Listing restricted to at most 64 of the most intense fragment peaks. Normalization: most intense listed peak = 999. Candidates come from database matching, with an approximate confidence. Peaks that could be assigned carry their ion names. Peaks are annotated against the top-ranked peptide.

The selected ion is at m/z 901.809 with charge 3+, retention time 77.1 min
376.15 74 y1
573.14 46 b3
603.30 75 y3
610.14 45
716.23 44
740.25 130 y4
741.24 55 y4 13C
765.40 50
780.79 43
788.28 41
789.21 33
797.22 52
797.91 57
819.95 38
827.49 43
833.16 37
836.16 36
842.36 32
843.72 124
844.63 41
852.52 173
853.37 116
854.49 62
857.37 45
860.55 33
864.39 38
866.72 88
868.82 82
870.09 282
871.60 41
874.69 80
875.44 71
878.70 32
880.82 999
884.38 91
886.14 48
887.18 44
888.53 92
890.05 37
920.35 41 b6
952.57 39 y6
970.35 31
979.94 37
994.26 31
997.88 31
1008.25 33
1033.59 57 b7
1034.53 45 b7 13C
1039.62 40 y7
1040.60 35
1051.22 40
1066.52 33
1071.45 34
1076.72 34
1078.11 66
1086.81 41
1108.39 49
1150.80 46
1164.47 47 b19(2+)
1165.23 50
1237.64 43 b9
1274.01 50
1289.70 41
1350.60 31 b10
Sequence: [+229.1629]-VEDM[+15.9949]AELTCLNEASVLHNLK[+229.1629]
ID confidence: 0.99
Modifications: a TMT 6/10/11-plex tag on the N-terminus, oxidation on M4 and a TMT 6/10/11-plex tag on K20; Elemental formula: C110[13C]8H197N27[15N]2O38S2; Precursor neutral mass: 2702.405 Da

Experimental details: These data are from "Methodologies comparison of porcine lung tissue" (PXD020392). The sample is from Sus scrofa domesticus. Protease: trypsin. Mass spectrometer: Orbitrap Fusion Lumos. Fragmentation method: CID. Expect fragment mass errors of up to 0.5 m/z.